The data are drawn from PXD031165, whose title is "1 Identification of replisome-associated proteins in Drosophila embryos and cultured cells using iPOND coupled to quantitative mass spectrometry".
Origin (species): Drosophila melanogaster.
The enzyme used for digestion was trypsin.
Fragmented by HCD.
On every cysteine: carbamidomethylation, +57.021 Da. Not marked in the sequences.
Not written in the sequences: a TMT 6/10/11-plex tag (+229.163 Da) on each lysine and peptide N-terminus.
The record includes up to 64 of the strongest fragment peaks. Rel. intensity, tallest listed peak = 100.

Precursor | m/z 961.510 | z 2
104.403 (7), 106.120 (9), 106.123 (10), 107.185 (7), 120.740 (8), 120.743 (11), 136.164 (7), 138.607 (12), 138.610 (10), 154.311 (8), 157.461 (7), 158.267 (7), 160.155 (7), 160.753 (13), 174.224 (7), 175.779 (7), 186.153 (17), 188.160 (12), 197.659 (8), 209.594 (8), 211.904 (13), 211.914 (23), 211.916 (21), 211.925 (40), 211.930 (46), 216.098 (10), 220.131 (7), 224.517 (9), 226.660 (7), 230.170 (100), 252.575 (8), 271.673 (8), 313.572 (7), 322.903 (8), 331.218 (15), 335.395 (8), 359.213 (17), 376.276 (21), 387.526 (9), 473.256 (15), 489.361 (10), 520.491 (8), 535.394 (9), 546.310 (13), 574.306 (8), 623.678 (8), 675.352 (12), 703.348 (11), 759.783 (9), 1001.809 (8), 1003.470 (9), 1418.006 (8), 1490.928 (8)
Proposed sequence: ENTEQSEGESLLK
Confidence: 99%
PTMs: only the fixed ones; Calculated mass: 1921.0046 Da; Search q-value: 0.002; Source protein: DNA polymerase alpha catalytic subunit (PolA1, P26019); Position in protein: 1268-1280; Species: Drosophila melanogaster; Neutral mass: 1921.005 Da; Residues whose order the peaks leave open: S6-L11
Annotation: 230.170 whole tag, 331.218 a1, 359.213 b1, 376.276 y1, 473.256 b2, 489.361 y2, 546.310 y8^2, 574.306 b3, 675.352 a4, 703.348 b4